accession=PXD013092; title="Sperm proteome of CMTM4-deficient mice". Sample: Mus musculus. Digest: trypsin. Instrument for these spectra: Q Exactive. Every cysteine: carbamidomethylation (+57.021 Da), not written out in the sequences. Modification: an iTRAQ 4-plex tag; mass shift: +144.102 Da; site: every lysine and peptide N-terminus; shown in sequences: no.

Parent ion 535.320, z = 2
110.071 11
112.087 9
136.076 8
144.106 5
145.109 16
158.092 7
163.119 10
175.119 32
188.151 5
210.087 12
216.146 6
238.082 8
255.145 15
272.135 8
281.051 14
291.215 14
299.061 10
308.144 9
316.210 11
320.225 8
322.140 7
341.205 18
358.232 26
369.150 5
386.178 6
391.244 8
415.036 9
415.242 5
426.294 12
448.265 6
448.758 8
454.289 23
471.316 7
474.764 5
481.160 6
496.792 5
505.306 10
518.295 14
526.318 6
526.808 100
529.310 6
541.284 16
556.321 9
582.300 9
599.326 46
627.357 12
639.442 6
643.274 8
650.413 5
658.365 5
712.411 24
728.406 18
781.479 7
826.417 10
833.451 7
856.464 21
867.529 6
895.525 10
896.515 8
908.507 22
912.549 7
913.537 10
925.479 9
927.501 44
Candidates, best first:
1. GRIPVNNR - high
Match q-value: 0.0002
Observed mass: 1068.625 Da
Residues the ladder does not order: G1-R2, P4-N6
Fragment annotation: 175.119 y1, 599.326 y5, 712.411 y6, 358.232 b2, 471.316 b3, 781.479 b6, 391.244 b6^2, 895.525 b7, 448.265 b7^2, 158.092 y1-17, 272.135 y2-17, 386.178 y3-17, 582.300 y5-17, 341.205 b2-17, 454.289 b3-17, 650.413 b5-17, 867.529 a7, 526.318 prec-18^2, 526.808 prec-17^2, 112.087 Imm-R-17, 145.109 tag ion